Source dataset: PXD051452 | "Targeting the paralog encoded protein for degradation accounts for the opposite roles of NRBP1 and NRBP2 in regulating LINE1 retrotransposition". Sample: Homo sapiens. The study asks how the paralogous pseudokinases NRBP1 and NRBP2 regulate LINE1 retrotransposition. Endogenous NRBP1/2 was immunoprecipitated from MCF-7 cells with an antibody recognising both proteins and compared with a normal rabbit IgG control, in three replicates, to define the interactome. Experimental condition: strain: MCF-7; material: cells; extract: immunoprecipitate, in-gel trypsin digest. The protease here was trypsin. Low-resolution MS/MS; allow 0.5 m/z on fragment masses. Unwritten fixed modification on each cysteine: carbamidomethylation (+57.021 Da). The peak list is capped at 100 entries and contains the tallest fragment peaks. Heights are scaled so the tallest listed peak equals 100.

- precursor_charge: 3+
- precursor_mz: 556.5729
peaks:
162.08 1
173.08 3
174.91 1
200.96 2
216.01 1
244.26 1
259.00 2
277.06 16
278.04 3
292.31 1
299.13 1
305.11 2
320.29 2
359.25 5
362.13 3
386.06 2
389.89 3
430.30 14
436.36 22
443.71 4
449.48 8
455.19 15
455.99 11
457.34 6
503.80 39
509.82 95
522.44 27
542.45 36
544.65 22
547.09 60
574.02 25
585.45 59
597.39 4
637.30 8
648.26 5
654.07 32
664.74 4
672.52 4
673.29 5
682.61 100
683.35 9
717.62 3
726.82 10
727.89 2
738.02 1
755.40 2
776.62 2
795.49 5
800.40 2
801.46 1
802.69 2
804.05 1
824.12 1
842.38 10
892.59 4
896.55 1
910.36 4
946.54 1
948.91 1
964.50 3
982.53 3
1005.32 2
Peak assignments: 359.25: y3 +PSR | 522.44: y4 +Y | 637.30: y5 +D | 585.45: y10(2+) | 654.07: y11(2+) +H | 436.36: y11(3+) | 682.61: y12(2+) +G | 509.82: y13(3+) +Y | 362.13: b3 +(+26)-DYG | 673.29: b6 +HSS | 574.02: b10(2+) | 430.30: y11-H2O(3+) | 277.06: a2 | 455.19: y7(2+) or y12(3+)
Sequence: (+26)-DYGHSSSRDDYPSR
Reliability: 0.70
Neutral mass: 1666.697 Da